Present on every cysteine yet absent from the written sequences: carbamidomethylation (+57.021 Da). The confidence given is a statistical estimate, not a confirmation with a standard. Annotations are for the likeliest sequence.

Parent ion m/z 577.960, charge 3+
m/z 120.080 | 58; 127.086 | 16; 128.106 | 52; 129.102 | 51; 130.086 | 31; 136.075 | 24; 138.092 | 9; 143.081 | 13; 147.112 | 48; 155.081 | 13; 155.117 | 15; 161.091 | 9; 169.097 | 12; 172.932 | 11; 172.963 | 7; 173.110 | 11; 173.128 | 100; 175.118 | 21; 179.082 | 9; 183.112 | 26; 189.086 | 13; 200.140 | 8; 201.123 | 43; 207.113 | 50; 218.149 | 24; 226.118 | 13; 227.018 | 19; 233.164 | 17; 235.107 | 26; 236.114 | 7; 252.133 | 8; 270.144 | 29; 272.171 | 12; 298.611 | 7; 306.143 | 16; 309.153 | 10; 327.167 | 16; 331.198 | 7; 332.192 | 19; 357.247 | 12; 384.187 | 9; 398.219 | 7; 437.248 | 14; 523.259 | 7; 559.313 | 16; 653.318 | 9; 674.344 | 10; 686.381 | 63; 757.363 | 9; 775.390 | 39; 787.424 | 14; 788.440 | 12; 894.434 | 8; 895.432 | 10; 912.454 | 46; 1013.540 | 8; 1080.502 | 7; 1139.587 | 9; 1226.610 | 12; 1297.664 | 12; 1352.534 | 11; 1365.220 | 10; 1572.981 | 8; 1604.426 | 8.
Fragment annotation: y(1) +K 147.112 | y(2) +A 218.149 | y(3) +N 332.192 | y(5) +NL 559.313 | y(6) +D 674.344 | y(7) +T 775.390 | y(8) +H 912.454 | y(10) +NL 1139.587 | y(11) +S 1226.610 | y(12) +A 1297.664 | b(2) +VT 201.123 | y(1)-H2O 129.102 | y(1)-NH3 130.086 | y(2)-H2O 200.140 | y(8)-H2O 894.434 | y(8)-NH3 895.432 | y(14)-H2O++ 757.363 | b(2)-H2O 183.112 | b(3)-H2O 270.144 | a(2) 173.128 | TS-CO internal 161.091 | TS internal 189.086 | SF-CO internal 207.113 | SF internal 235.107 | SFA internal 306.143 | F immonium 120.080
Peptide candidates: {"VTSFASNLHTDNLNAK": "firm"}
Modified residues: none; Molecular formula: C74H118N22O26; Monoisotopic mass: 1730.8588 Da; Explained intensity: 58%; From protein: Protein cordon-bleu (COBL, O75128); Location: 631-646; Order not shown by the fragments: V1-T2, S3-F4, N7-L8, N12-L13

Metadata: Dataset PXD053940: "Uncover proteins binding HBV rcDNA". The material is from Homo sapiens. Conditions of this sample: strain: HepG2-NTCP-K7; material: cell extract; time: 5 min; extract: streptavidin bead pull-down, urea elution. Proteins were cut into peptides with trypsin. Instrument: Orbitrap Exploris 480; fragmentation: HCD.